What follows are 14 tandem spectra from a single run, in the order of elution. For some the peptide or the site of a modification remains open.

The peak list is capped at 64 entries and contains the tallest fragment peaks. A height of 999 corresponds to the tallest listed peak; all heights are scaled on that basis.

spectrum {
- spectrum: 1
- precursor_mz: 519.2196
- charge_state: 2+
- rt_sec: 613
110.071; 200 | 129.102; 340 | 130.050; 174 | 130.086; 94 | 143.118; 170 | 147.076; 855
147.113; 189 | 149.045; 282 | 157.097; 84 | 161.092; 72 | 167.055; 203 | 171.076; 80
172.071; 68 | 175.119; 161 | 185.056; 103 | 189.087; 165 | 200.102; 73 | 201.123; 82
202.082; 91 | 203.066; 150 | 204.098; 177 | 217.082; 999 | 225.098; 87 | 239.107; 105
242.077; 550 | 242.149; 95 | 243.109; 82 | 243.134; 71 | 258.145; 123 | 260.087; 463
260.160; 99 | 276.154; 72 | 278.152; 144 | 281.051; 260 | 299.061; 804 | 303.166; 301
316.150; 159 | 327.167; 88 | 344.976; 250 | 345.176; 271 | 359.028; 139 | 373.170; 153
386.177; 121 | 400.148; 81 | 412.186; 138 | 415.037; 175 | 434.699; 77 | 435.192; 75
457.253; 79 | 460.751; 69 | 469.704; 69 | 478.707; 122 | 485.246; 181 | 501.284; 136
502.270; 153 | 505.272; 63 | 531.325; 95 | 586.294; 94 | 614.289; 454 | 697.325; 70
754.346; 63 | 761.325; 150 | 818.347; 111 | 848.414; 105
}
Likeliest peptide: NRDVEM(+15.99)GNS, probability 0.75
Fragment matches: 202.08 y2-H2O | 203.07 y2-NH3 | 260.09 y3-NH3 | 386.18 b3 | 457.25 a4 | 485.25 b4 | 586.29 a5 | 614.29 b5 | 697.33 b6-CH4SO | 754.35 b7-CH4SO | 761.33 b6 | 818.35 b7

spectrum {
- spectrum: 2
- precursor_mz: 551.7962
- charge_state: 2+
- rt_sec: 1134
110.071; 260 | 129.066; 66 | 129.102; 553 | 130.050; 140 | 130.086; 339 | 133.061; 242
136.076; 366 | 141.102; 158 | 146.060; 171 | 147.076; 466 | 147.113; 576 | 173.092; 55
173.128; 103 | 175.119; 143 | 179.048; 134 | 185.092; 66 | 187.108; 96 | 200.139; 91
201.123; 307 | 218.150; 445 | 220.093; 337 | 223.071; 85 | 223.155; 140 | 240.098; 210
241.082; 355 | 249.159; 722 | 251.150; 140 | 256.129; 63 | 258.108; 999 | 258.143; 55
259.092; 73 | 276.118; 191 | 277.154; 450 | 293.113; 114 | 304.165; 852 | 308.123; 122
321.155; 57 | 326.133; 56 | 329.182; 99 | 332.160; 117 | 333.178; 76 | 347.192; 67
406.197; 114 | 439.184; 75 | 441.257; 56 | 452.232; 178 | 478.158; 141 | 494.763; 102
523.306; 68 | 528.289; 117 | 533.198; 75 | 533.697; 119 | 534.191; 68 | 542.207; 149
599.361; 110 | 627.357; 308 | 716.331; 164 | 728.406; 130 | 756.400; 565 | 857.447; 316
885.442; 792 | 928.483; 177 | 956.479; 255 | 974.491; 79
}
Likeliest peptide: (+57.02)-RQVSVEEAK, probability 0.50
Fragment matches: 129.10 y1-H2O | 130.09 y1-NH3 | 147.11 y1 | 200.14 y2-H2O | 201.12 y2-NH3 | 218.15 y2 | 329.18 y3-H2O | 347.19 y3 | 441.26 b3 | 528.29 b4 | 599.36 a5 | 627.36 b5 | 728.41 a6 | 756.40 b6 | 857.45 a7 | 885.44 b7 | 928.48 a8 | 956.48 b8

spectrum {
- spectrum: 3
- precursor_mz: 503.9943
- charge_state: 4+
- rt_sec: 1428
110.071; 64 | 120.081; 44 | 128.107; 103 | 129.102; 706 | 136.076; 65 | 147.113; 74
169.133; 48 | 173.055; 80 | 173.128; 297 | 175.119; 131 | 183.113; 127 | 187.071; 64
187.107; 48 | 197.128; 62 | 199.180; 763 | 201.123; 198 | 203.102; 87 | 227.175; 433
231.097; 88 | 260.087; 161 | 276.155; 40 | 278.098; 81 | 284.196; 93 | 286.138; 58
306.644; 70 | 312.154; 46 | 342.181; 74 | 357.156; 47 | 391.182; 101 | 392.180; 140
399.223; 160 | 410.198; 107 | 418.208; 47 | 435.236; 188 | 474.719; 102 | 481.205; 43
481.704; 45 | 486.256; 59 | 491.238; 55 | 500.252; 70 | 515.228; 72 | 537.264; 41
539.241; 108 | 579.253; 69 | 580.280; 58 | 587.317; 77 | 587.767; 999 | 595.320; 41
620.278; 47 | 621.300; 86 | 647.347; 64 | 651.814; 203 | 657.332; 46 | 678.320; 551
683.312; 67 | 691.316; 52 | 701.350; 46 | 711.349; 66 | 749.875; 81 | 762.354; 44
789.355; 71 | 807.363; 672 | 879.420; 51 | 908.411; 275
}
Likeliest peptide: M(+15.99)KQE(-18.01)PVKPEEGRDMANR, probability 0.85
Monoisotopic mass: 2011.9568 Da | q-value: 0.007
Fragment matches: 175.12 y1 | 306.64 b5²⁺ | 392.18 y10³⁺ | 410.20 y7²⁺ | 474.72 y8²⁺ | 491.24 y4 | 500.25 y13³⁺ | 515.23 b4 | 537.26 y14³⁺ | 539.24 y9²⁺ | 579.25 y10-NH3²⁺ | 587.77 y10²⁺ | 647.35 b6-CH4SO | 651.81 y11²⁺ | 701.35 y12²⁺ | 711.35 b6 | 749.88 y13²⁺

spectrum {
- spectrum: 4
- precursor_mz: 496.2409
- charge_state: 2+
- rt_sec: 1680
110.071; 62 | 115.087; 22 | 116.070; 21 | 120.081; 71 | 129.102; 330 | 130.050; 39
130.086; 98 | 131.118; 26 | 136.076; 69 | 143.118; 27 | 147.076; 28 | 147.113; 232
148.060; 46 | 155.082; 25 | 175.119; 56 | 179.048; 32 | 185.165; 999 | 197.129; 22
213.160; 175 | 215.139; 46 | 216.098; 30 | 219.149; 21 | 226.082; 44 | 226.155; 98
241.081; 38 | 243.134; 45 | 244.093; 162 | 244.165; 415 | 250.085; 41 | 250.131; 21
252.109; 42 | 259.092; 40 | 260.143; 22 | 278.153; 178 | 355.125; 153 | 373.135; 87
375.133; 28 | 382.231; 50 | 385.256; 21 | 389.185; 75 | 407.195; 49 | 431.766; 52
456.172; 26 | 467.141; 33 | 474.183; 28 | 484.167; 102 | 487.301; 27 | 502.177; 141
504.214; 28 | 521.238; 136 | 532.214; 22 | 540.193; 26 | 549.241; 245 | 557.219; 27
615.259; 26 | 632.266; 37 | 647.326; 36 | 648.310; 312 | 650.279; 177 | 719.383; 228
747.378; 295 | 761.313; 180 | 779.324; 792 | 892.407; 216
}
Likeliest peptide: VIEENEMK, probability 0.99
Monoisotopic mass: 990.4692 Da | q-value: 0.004
Fragment matches: 129.10 y1-H2O | 130.09 y1-NH3 | 147.11 y1 | 185.17 a2 | 213.16 b2 | 215.14 internal IE-CO | 216.10 internal EN-CO | 226.08 internal EN-H2O | 241.08 internal EE-H2O | 243.13 internal IE | 244.09 internal EN | 259.09 internal EE | 260.14 y2-H2O | 278.15 y2 | 355.13 internal EEN-H2O | 373.14 internal EEN | 375.13 internal NEM | 389.19 y3-H2O | 407.20 y3 | 502.18 internal EENE | 504.21 y4-NH3 | 521.24 y4 | 632.27 y5-H2O | 650.28 y5 | 761.31 y6-H2O | 779.32 y6 | 892.41 y7

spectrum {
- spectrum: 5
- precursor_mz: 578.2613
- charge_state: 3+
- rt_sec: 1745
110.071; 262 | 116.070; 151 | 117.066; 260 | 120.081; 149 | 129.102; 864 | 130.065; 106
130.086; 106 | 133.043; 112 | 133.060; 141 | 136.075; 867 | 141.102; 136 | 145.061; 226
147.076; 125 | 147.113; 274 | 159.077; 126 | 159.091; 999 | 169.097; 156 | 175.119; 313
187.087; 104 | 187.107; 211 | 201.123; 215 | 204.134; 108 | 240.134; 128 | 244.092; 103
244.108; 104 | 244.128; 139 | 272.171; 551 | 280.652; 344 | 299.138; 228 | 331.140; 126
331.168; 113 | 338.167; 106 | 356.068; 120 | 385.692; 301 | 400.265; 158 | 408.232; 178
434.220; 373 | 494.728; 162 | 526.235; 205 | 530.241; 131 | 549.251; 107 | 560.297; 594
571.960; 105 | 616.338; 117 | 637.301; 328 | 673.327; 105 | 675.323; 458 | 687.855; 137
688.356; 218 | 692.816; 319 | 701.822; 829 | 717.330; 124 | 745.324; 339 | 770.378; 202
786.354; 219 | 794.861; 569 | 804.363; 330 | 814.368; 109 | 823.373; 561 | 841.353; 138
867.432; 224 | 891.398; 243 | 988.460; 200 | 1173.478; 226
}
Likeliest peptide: SGWEREPSEDC(+57.02)KPR, probability 0.99
Monoisotopic mass: 1731.7635 Da | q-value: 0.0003
Fragment matches: 117.07 a2 | 133.04 imm(C(cam)) | 145.06 b2 | 159.09 imm(W) | 175.12 y1 | 244.11 internal GW | 272.17 y2 | 280.65 y4²⁺ | 331.14 b3 | 338.17 y5²⁺ | 400.27 y3 | 494.73 y8²⁺ | 530.24 y12³⁺ | 549.25 y13³⁺ | 560.30 y4 | 637.30 y10²⁺ | 675.32 y5 | 692.82 y11-H2O²⁺ | 701.82 y11²⁺ | 717.33 a6 | 745.32 b6 | 786.35 y6-H2O | 794.86 y12²⁺ | 804.36 y6 | 814.37 y13-H2O²⁺ | 823.37 y13²⁺ | 891.40 y7 | 988.46 y8 | 1173.48 b10

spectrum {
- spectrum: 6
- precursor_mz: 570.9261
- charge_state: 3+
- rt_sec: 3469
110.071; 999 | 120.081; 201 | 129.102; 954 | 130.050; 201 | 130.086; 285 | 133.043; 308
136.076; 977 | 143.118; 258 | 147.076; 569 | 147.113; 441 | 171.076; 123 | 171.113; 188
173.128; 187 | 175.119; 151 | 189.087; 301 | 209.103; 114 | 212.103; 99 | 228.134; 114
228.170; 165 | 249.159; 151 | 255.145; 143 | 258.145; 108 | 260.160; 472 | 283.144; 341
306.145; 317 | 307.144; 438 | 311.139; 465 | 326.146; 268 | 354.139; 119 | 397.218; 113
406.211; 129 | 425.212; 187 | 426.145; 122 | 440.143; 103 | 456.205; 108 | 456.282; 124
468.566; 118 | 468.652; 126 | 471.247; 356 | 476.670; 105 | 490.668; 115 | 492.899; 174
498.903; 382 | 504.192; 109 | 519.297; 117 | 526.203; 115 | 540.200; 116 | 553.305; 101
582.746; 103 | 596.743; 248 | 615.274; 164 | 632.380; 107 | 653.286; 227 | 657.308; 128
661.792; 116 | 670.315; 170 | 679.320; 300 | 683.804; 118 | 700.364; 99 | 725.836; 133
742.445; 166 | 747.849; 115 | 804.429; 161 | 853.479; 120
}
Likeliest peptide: SEHATEGETVILVC(+57.02)K with a calcium ion in place of two protons (+37.947 Da) (unlocalised), probability 0.90
Fragment matches: 110.07 imm(H) | 129.10 y1-H2O | 130.09 y1-NH3 | 133.04 imm(C(cam)) | 147.11 y1 | 189.09 a2 | 307.14 y2 | 326.15 a3 | 354.14 b3 | 406.21 y3 | 440.14 b8²⁺ | 490.67 b9²⁺ | 498.90 y13³⁺ | 519.30 y4 | 540.20 b10²⁺ | 596.74 b11²⁺ | 632.38 y5 | 653.29 b12²⁺ | 670.32 y12-H2O²⁺ | 679.32 y12²⁺ | 747.85 y13²⁺

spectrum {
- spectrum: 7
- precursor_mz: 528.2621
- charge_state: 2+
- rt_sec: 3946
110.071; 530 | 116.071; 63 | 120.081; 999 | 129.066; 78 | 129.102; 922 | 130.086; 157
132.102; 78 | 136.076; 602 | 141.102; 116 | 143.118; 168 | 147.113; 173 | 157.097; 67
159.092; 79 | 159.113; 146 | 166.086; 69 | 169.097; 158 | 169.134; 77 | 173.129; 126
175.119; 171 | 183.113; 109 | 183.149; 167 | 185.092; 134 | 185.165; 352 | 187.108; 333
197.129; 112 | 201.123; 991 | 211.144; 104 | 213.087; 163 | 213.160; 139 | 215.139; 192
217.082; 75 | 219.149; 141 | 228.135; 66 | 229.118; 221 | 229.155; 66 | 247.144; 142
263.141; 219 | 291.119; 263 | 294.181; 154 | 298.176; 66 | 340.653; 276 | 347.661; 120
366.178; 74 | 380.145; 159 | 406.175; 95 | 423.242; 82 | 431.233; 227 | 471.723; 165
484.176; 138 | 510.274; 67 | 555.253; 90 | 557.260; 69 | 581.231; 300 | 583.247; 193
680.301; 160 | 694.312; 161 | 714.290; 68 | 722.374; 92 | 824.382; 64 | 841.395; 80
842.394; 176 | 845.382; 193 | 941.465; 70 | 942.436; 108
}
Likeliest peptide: LPSGSDHVML, probability 0.85
Monoisotopic mass: 1054.5117 Da | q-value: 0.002
Fragment matches: 110.07 imm(H) | 132.10 y1 | 183.15 a2 | 211.14 b2 | 263.14 y2 | 298.18 b3 | 347.66 b7²⁺ | 471.72 y9²⁺ | 557.26 b6 | 694.31 b7 | 845.38 y8 | 942.44 y9

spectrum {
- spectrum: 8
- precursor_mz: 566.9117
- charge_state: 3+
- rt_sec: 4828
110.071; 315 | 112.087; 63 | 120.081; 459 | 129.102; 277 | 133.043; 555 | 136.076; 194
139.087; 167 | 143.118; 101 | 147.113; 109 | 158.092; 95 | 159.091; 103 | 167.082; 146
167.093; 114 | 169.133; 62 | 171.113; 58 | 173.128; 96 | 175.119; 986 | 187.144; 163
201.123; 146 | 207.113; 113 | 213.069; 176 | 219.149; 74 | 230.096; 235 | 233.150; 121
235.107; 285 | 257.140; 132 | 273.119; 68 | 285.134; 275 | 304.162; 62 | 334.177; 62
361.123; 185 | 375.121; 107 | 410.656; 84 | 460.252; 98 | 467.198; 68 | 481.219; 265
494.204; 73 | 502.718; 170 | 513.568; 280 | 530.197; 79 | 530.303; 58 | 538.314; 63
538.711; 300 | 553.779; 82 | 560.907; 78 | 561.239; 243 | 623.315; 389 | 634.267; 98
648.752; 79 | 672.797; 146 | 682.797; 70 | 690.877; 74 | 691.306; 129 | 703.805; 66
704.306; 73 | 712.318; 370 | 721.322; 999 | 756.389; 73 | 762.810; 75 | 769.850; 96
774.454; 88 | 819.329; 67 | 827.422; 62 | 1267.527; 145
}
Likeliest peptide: C(+57.02)PPGANNVLDYGLDR, carrying a calcium ion in place of two protons (+37.947 Da) at an undetermined site, probability 0.40
Fragment matches: 112.09 imm(R-NH3) | 133.04 a1 | 136.08 imm(Y) | 143.12 internal GL-CO | 158.09 y1-NH3 | 171.11 internal GL | 175.12 y1 | 230.10 a2 | 273.12 y2-NH3 | 334.18 internal YGL | 460.25 y4 | 481.22 y13³⁺ | 513.57 y14³⁺ | 560.91 precursor-H2O³⁺ | 561.24 precursor-NH3³⁺ | 623.32 y5 | 672.80 y12²⁺ | 712.32 y13-H2O²⁺ | 721.32 y13²⁺ | 769.85 y14²⁺

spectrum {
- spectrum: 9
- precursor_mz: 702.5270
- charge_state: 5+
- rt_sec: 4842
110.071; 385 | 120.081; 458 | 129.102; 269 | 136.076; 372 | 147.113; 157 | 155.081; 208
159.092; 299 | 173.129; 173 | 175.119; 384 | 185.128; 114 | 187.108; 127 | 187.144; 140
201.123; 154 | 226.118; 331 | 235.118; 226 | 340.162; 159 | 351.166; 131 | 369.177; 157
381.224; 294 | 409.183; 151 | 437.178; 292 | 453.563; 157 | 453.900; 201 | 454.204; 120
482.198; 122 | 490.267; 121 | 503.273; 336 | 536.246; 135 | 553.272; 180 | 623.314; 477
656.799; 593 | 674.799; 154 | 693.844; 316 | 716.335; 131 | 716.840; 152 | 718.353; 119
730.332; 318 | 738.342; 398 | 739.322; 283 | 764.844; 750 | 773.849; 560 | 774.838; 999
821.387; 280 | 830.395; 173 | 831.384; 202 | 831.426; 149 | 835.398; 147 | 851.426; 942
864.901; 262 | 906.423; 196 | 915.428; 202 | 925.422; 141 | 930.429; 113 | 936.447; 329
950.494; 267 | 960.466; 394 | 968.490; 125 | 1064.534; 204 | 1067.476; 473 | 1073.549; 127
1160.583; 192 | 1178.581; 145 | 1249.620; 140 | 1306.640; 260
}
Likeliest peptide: FRTPSELHNDN(+0.98)FSLSTIAEGSHPNDDSSAPHK, probability 0.55 or FRTPSELHN(+0.98)DNFSLSTIAEGSHPNDDSSAPHK, probability 0.35
Positional isomers that this scan does not fully resolve.
Fragment matches for the first candidate: 110.07 imm(H) | 120.08 imm(F) | 129.10 y1-H2O | 147.11 y1 | 173.13 internal SL-CO | 185.13 internal IA | 201.12 internal SL | 235.12 internal HP | 351.17 b6-NH3²⁺ | 381.22 y3 | 656.80 b11²⁺ | 674.80 y13²⁺ | 718.35 b6 | 730.33 b12²⁺ | 739.32 y14²⁺ | 764.84 b13-H2O²⁺ | 773.85 b13²⁺ | 774.84 y15²⁺ | 821.39 b14-H2O²⁺ | 830.40 b14²⁺ | 831.38 y16²⁺ | 864.90 b15-H2O²⁺ | 915.43 b16-H2O²⁺ | 925.42 y18²⁺ | 950.49 b8-H2O | 968.49 b8 | 1064.53 b9-H2O | 1067.48 y10

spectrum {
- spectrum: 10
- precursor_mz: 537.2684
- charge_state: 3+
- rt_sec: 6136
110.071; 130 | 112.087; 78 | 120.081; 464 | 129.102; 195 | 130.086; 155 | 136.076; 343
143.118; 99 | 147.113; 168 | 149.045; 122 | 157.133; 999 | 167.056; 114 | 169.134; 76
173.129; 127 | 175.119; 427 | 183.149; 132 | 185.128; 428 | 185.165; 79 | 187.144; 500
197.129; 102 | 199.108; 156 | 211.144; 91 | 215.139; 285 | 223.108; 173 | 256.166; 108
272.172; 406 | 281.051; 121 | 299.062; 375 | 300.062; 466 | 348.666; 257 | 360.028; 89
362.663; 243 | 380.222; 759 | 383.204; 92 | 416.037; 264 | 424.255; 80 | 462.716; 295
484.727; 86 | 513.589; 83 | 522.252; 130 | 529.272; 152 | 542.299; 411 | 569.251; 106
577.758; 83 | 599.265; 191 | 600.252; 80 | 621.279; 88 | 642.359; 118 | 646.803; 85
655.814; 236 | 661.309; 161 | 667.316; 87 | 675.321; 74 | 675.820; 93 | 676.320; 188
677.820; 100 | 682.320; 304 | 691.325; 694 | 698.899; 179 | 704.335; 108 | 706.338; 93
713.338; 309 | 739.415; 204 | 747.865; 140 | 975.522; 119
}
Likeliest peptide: ALALSTEFPLQEPR and a calcium ion in place of two protons (+37.947 Da), position not fixed by the fragments, probability 0.90
Fragment matches: 112.09 imm(R-NH3) | 120.08 imm(F) | 157.13 a2 | 175.12 y1 | 185.13 b2 | 256.17 b3 | 272.17 y2 | 383.20 y3-H2O | 513.59 y13³⁺ | 529.27 y4 | 569.25 y9-NH3²⁺ | 577.76 y9²⁺ | 621.28 y10²⁺ | 642.36 y5 | 677.82 y11²⁺ | 704.34 y12-H2O²⁺ | 713.34 y12²⁺ | 739.42 y6

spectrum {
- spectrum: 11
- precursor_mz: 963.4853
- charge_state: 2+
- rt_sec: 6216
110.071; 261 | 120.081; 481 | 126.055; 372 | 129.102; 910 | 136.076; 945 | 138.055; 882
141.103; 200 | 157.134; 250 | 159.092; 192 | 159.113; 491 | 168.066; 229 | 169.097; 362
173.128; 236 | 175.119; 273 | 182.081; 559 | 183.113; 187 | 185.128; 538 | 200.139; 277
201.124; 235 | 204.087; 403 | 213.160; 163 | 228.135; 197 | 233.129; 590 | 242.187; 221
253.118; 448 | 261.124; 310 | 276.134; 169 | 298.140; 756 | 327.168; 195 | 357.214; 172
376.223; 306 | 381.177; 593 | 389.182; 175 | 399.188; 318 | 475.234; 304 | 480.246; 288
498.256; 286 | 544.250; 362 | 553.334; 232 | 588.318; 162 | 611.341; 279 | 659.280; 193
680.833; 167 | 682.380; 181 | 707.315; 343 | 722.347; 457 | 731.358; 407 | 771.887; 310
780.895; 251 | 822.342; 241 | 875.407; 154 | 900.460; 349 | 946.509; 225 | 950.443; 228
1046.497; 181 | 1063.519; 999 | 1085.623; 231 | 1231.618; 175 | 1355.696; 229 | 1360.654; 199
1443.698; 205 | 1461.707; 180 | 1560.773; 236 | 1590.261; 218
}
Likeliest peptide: LKDPGNFQYPAETVLAY, probability 0.99
Monoisotopic mass: 1924.9571 Da | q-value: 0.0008
Fragment matches: 120.08 imm(F) | 136.08 imm(Y) | 182.08 y1 | 242.19 b2 | 253.12 y2 | 298.14 internal PAE | 357.21 b3 | 389.18 internal QYP | 399.19 internal PAET | 498.26 internal PAETV | 544.25 internal PGNFQ | 611.34 internal PAETVL | 680.83 b12²⁺ | 707.32 internal PGNFQY | 722.35 b13-H2O²⁺ | 731.36 b13²⁺ | 771.89 b14-H2O²⁺ | 780.90 b14²⁺ | 900.46 b8 | 1046.50 b9-NH3 | 1063.52 b9 | 1231.62 b11 | 1360.65 b12 | 1443.70 b13-H2O | 1461.71 b13 | 1560.77 b14

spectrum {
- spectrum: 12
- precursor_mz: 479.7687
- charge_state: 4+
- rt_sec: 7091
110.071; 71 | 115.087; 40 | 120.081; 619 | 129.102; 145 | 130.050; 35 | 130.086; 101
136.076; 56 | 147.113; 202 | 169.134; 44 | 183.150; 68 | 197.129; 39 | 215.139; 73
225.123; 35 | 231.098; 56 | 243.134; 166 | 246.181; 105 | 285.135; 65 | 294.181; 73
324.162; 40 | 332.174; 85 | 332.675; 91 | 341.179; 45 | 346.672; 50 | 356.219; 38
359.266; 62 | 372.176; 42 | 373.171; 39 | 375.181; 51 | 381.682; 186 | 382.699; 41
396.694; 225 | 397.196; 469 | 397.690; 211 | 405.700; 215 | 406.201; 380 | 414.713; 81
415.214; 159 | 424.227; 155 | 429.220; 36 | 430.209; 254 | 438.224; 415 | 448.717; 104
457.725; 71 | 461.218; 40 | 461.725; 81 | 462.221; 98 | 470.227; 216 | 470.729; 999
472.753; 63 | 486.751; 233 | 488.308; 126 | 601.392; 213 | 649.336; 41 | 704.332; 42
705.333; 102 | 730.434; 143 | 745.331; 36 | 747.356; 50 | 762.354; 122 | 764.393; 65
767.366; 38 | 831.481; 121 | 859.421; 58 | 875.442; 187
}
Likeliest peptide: KFHFSDLPLTELELVK, probability 0.99
Monoisotopic mass: 1915.0455 Da | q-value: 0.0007
Fragment matches: 110.07 imm(H) | 120.08 imm(F) | 129.10 y1-H2O | 130.09 y1-NH3 | 147.11 y1 | 246.18 y2 | 356.22 internal LEL | 359.27 y3 | 372.18 internal ELE | 373.17 b6-NH3²⁺ | 381.68 b6²⁺ | 429.22 b7-H2O²⁺ | 438.22 b7²⁺ | 486.75 b8²⁺ | 488.31 y4 | 601.39 y5 | 649.34 b11-H2O²⁺ | 730.43 y6 | 745.33 b6-NH3 | 762.35 b6 | 831.48 y7 | 875.44 b7

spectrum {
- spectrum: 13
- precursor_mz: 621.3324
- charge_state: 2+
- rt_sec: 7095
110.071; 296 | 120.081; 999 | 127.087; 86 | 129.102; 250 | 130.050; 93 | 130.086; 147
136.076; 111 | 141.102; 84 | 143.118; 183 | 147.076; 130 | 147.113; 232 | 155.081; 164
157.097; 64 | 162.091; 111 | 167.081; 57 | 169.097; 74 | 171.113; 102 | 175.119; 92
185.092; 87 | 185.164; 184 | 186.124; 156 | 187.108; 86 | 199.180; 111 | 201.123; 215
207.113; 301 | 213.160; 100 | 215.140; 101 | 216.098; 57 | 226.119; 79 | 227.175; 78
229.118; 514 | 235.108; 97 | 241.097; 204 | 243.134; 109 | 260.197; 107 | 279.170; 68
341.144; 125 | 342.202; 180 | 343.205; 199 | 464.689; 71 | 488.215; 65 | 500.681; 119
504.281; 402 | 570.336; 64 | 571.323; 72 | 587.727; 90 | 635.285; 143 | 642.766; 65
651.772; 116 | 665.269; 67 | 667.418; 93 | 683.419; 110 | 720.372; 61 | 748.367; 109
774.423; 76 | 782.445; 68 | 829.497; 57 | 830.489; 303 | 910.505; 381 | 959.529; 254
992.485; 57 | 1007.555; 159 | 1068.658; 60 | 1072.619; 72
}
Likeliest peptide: FSPGADFFLLK, probability 0.99
Monoisotopic mass: 1240.6492 Da | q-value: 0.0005
Fragment matches: 120.08 imm(F) | 129.10 y1-H2O | 130.09 y1-NH3 | 147.11 y1 | 207.11 a2 | 226.12 internal PGA | 235.11 b2 | 260.20 y2 | 341.14 internal PGAD | 488.22 internal PGADF | 504.28 y9²⁺ | 635.29 internal PGADFF | 667.42 y5 | 782.45 y6 | 910.51 y8 | 1007.56 y9

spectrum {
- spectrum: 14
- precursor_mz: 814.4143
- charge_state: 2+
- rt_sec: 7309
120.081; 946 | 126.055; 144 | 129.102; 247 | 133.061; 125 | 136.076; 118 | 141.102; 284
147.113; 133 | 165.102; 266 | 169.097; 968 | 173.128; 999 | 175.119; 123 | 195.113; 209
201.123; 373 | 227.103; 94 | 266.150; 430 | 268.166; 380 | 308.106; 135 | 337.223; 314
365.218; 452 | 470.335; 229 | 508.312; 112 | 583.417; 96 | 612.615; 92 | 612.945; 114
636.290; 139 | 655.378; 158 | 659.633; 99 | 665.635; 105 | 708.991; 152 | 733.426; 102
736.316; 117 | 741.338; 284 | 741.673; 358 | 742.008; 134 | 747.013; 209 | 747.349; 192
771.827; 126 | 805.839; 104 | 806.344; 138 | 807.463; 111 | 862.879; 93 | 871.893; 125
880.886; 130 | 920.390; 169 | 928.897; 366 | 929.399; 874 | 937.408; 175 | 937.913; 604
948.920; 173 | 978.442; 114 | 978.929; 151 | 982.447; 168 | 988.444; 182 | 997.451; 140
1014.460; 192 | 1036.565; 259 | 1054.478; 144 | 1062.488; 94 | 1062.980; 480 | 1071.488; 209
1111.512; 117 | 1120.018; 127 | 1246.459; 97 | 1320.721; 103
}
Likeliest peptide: FC(+57.02)NGLTQIE(+57.02)TLFK, probability 0.40
Fragment matches: 120.08 imm(F) | 129.10 y1-H2O | 147.11 y1 | 308.11 b2 | 508.31 y4 | 807.46 y6 | 1036.57 y8 | 1320.72 y11

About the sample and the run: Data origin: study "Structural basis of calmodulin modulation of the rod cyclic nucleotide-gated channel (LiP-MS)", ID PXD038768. The sample comes from Bos taurus. Limited proteolysis coupled to mass spectrometry (LiP-MS) was used to map structural changes in the rod cyclic nucleotide-gated channel when it binds calmodulin, directly in native bovine rod outer segment membranes. Membrane suspensions were incubated with increasing amounts of calmodulin (0-3 ug) and briefly digested with proteinase K (LiP), or mock-treated with water as trypsin-only controls, in quadruplicates. Protein digestion was performed with trypsin. Tandem mass spectra were obtained on Orbitrap Exploris 480 by means of HCD fragmentation.